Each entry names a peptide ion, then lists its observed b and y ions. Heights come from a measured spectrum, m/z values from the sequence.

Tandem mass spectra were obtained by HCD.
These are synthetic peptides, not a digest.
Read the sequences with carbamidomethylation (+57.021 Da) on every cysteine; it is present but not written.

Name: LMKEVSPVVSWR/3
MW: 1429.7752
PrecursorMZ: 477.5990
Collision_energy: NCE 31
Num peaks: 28
175.119 10 y1+
224.619 1 y3++
245.132 4 b2+
251.638 1 b4++
274.153 3 y4++
301.173 1 b5++
323.687 1 y5++
344.689 2 b6++
361.198 8 y2+
372.214 17 y6++
373.227 2 b3+
393.215 16 b7++
415.730 1 y7++
442.749 1 b8++
448.230 49 y3+
502.269 5 b4+
547.299 100 y4+
593.833 3 y10++
601.338 3 b5+
646.367 19 y5+
659.353 1 y11++
688.370 15 b6+
743.420 15 y6+
785.423 1 b7+
830.452 2 y7+
884.491 5 b8+
929.520 2 y8+
1058.563 2 y9+

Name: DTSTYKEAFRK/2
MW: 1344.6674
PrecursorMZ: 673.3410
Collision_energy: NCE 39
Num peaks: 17
147.113 7 y1+
217.082 39 b2+
303.214 7 y2+
389.732 9 y6++
405.162 3 b4+
450.282 8 y3+
471.264 7 y7++
521.319 39 y4+
521.788 9 y8++
565.304 12 y9++
600.288 4 b10++
615.828 5 y10++
650.362 100 y5+
778.457 66 y6+
941.520 47 y7+
1042.568 20 y8+
1129.600 21 y9+

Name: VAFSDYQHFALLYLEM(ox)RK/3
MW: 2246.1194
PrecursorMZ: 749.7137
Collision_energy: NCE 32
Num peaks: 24
147.113 79 y1+
171.113 100 b2+
303.214 9 y2+
318.181 13 b3+
346.692 10 y5++
428.223 10 y6++
450.249 23 y3+
484.765 9 y7++
579.292 30 y4+
692.376 41 y5+
718.890 36 y11++
782.919 10 y12++
855.439 54 y6+
864.451 34 y13++
921.964 28 y14++
965.480 55 y15++
968.523 25 y7+
1039.014 51 y16++
1074.533 22 y17++
1081.607 13 y8+
1152.645 29 y9+
1166.526 19 b10+
1299.713 21 y10+
1436.772 10 y11+

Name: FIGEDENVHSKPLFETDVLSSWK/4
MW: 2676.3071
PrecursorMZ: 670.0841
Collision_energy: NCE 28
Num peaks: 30
147.113 4 y1+
261.160 20 b2+
318.181 1 b3+
333.192 2 y2+
420.224 3 y3+
447.224 1 b4+
468.245 1 y8++
507.256 5 y4+
606.301 1 y10++
620.340 6 y5+
663.014 1 y17+++
677.325 3 b12++
706.029 3 y18+++
711.369 6 y12++
719.409 4 y6+
744.371 5 y19+++
775.417 39 y13++
787.385 3 y20+++
806.392 100 y21+++
807.402 55 b14++
818.933 4 y14++
834.436 5 y7+
844.087 10 y22+++
844.408 16 b22+++
887.462 7 y15++
935.483 7 y8+
994.018 1 y17++
1116.053 2 y19++
1211.594 3 y10+
1421.731 2 y12+

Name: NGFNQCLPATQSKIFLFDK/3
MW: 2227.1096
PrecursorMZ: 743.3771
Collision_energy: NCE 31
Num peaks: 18
147.113 30 y1+
172.072 8 b2+
262.140 15 y2+
319.140 7 b3+
409.208 16 y3+
433.183 6 b4+
522.292 7 y4+
613.843 8 y10++
649.361 7 y11++
669.361 14 y5+
697.888 100 y12++
754.430 23 y13++
782.445 8 y6+
834.445 27 y14++
898.474 14 y15++
997.572 15 y8+
1226.678 12 y10+
1394.768 28 y12+

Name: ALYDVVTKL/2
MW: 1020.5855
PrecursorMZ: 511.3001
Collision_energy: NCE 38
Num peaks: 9
132.102 15 y1+
185.128 78 b2+
260.197 99 y2+
361.245 100 y3+
460.313 38 y4+
463.219 7 b4+
559.381 38 y5+
674.408 43 y6+
837.472 43 y7+

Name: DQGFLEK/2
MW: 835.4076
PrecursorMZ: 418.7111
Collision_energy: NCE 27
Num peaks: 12
147.113 21 y1+
244.093 27 b2+
268.658 1 y4++
276.155 27 y2+
301.114 6 b3+
361.198 2 y6++
389.239 24 y3+
448.183 1 b4+
536.308 10 y4+
561.267 1 b5+
593.329 100 y5+
721.388 1 y6+

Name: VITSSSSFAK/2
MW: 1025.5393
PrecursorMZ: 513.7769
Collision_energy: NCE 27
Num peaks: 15
147.113 1 y1+
213.160 26 b2+
218.150 1 y2+
314.207 3 b3+
357.177 1 y7++
365.218 1 y3+
401.239 1 b4+
407.701 3 y8++
452.250 1 y4+
464.243 2 y9++
539.282 2 y5+
626.314 7 y6+
713.346 14 y7+
814.394 100 y8+
927.478 5 y9+

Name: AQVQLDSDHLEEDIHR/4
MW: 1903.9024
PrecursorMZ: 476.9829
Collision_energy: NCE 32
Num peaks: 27
156.593 8 y2++
175.119 40 y1+
200.103 98 b2+
213.135 30 y3++
270.648 3 y4++
299.171 11 b3+
312.178 37 y2+
350.177 3 y8+++
388.520 2 y9+++
399.691 4 y6++
417.530 6 y10+++
425.262 34 y3+
455.872 7 y11+++
456.233 6 y7++
493.567 3 y12+++
524.762 41 y8++
582.276 15 y9++
625.792 45 y10++
669.331 29 y5+
683.305 100 y11++
683.318 100 b12++
739.847 99 y12++
798.374 58 y6+
803.876 11 y13++
853.411 2 y14++
911.458 35 y7+
1048.517 7 y8+

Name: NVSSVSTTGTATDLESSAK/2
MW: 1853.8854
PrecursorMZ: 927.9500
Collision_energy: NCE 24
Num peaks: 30
147.113 3 y1+
214.119 72 b2+
218.150 4 y2+
301.151 16 b3+
305.182 5 y3+
388.183 14 b4+
392.214 14 y4+
487.251 13 b5+
521.257 10 y5+
574.283 16 b6+
634.341 8 y6+
641.312 3 y13++
675.331 4 b7+
684.828 3 y14++
749.368 12 y7+
776.378 4 b8+
777.878 3 y16++
821.394 12 y17++
850.415 20 y8+
921.452 26 y9+
934.448 5 b10+
1022.500 18 y10+
1079.521 69 y11+
1180.569 45 y12+
1281.617 35 y13+
1368.649 100 y14+
1467.717 14 y15+
1554.749 13 y16+
1637.750 4 b17+
1641.781 17 y17+

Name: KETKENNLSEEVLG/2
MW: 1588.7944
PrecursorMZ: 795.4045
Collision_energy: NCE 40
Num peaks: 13
189.123 100 y2+
258.145 21 b2+
359.193 42 b3+
422.712 17 b7++
487.287 24 b4+
587.291 30 b10++
616.330 24 b5+
651.812 15 b11++
730.373 28 b6+
844.416 41 b7+
957.500 46 b8+
1044.532 19 b9+
1173.575 19 b10+